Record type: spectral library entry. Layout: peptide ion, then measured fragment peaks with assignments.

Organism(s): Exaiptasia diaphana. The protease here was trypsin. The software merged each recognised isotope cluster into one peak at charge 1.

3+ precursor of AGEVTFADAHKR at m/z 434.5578
[101.071]=5 = a2
[102.055]=10 = imm(E)
[106.069]=4
[106.236]=4
[110.071]=5 = imm(H)
[110.820]=4
[112.050]=32
[113.773]=4
[120.795]=5
[129.066]=12 = b2
[129.102]=8
[132.999]=5
[144.825]=5
[150.433]=5
[162.548]=5
[170.546]=5
[170.873]=5
[171.546]=5
[172.057]=5
[180.626]=6
[183.583]=6
[184.366]=7
[187.071]=10
[191.492]=5
[201.123]=9
[202.269]=6
[207.133]=8
[210.950]=12
[212.148]=6
[221.129]=24
[240.635]=6
[258.108]=23 = b3
[260.313]=7
[262.482]=7
[318.061]=12
[322.917]=7
[349.190]=12 = y6++
[373.153]=7
[376.067]=11
[379.829]=10
[397.795]=34
[397.839]=43
[415.806]=100
[415.839]=10
[416.037]=10
[416.856]=9
[417.035]=11
[504.042]=8
[615.814]=7 = y11++
[626.339]=10 = y5
[697.375]=42 = y6
[713.696]=8
[844.441]=35 = y7
[945.489]=63 = y8
[1044.559]=21 = y9
[1167.647]=8
[1211.262]=7
Conf.: confident

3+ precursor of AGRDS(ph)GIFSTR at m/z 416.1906
[120.081]=31 = imm(F)
[158.093]=2 = y1-NH3
[175.119]=10 = y1
[189.087]=1 = internal ST
[207.113]=2 = internal FS-CO
[235.108]=2 = internal FS
[249.625]=3
[259.140]=5 = y2-NH3
[276.167]=9 = y2
[285.167]=1 = b3
[297.161]=2
[297.652]=2
[315.172]=1
[318.146]=1
[328.158]=1
[345.188]=2 = y3-H2O
[346.171]=3 = y3-NH3
[363.199]=55 = y3
[398.178]=1
[400.194]=2 = b4
[455.199]=3
[469.216]=4 = b5-H3PO4
[472.227]=2
[492.256]=5 = y4-H2O
[493.237]=3 = y4-NH3
[498.242]=5
[510.267]=100 = y4
[526.237]=59 = b6-H3PO4
[540.288]=10
[543.264]=9
[568.285]=2
[611.326]=95
[624.213]=2 = b6
[629.344]=1
[638.266]=1
[639.321]=21 = b7-H3PO4
[709.303]=29 = a7
[737.297]=8 = b7
[758.392]=1
[1077.543]=7 = y10-H3PO4
[1095.556]=2
[1175.523]=2 = y10
Conf.: confident

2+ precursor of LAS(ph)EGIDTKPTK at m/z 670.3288
[110.072]=5
[126.032]=5
[126.055]=4
[129.103]=33 = y1-H2O
[130.087]=8 = y1-NH3
[143.118]=5 = internal GI-CO
[147.113]=19 = y1
[157.134]=19 = a2
[171.077]=11
[171.113]=7 = internal GI
[185.129]=16 = b2
[199.072]=15
[199.108]=7 = internal PT
[212.140]=4
[230.150]=16 = y2-H2O
[238.083]=7
[248.161]=16 = y2
[254.150]=24 = b3-H3PO4
[256.093]=30
[270.109]=5
[284.088]=6
[286.140]=4 = internal GID
[327.130]=4
[327.167]=7 = internal DTK-H2O
[327.203]=15 = y3-H2O
[337.187]=5
[341.181]=9
[345.176]=5 = internal DTK
[345.214]=100 = y3
[355.198]=9
[369.177]=6
[383.193]=11 = b4-H3PO4
[387.187]=8 = internal GIDT
[401.737]=4 = y7++
[412.220]=8
[430.247]=9 = y8++
[440.215]=21 = b5-H3PO4
[473.309]=12 = y4
[484.205]=9
[520.276]=6
[520.770]=5
[525.305]=5
[534.274]=8
[553.300]=9 = b6-H3PO4
[555.240]=5
[564.275]=8
[574.357]=39 = y5
[668.327]=10 = b7-H3PO4
[689.384]=59 = y6
[769.374]=5 = b8-H3PO4
[802.467]=26 = y7
[859.490]=55 = y8
[897.466]=4 = b9-H3PO4
[970.519]=8 = y9-H2O
[988.534]=11 = y9
[1022.517]=8
[1040.525]=10
[1057.556]=55 = y10-H3PO4
[1085.550]=32
[1110.581]=5
[1128.592]=54 = y11-H3PO4
[1223.662]=4
[1241.674]=30
[1693.795]=4
Conf.: confident